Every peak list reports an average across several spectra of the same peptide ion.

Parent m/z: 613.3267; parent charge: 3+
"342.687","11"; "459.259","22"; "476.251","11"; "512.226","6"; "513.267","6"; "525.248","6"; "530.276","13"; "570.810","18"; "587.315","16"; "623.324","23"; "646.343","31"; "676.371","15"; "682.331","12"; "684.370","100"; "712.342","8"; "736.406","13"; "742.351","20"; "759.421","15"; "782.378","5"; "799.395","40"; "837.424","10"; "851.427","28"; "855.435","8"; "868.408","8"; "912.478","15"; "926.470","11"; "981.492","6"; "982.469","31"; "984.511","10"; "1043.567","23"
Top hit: TLTVDPDLALDPQGLGGR (confidence 99%)
Modifications: none
Bond coverage: 8 of 17
Ion assignments: 459.259 -> y5, 587.315 -> y6, 684.370 -> y7, 342.687 -> y7++, 799.395 -> y8, 912.478 -> y9, 530.276 -> b5, 742.351 -> b7, 855.435 -> b8, 926.470 -> b9, 782.378 -> y8-NH3, 837.424 -> b8-H2O

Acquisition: Taxonomy: Zea mays. MS/MS fragmentation: CID.